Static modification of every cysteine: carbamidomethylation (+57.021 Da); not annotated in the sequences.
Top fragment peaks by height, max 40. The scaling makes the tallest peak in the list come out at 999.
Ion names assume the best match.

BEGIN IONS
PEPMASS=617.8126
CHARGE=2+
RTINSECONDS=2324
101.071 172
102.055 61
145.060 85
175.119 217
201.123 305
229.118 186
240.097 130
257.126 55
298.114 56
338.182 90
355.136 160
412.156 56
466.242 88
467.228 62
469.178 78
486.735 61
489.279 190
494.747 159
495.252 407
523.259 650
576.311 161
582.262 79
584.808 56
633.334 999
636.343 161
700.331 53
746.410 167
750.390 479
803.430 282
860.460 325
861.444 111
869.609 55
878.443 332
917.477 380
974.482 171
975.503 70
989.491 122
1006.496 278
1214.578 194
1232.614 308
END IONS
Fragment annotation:
  175.119 y(1) +R
  338.182 y(2) +Y
  466.242 y(3) +Q
  523.259 y(4) +G
  636.343 y(5) +L
  750.390 y(6) +N
  878.443 y(7) +Q
  1006.496 y(8) +Q
  229.118 b(2) +VE
  989.491 y(8)-NH3
  495.252 y(8)-NH3 2+
  467.228 b(4)-H2O
  582.262 b(5)-NH3
  201.123 a(2)
  257.126 internal-QQ
  101.071 Q immonium
  102.055 E immonium
Candidates:
1. VEQQNLGQYR - confident, 99%
Modified residues: none | Chemical formula: C52H83N17O18 | Precursor mass error: +0.4 ppm | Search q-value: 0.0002 | Measured neutral mass: 1233.611 Da

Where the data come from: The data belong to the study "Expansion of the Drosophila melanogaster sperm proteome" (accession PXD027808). The analysed material came from Drosophila melanogaster. Conditions of this sample: strain: w1118; material: sperm from seminal vesicles; time: 7 days old; medium: cornmeal medium. Enzyme: trypsin. For these measurements the instrument was Q Exactive.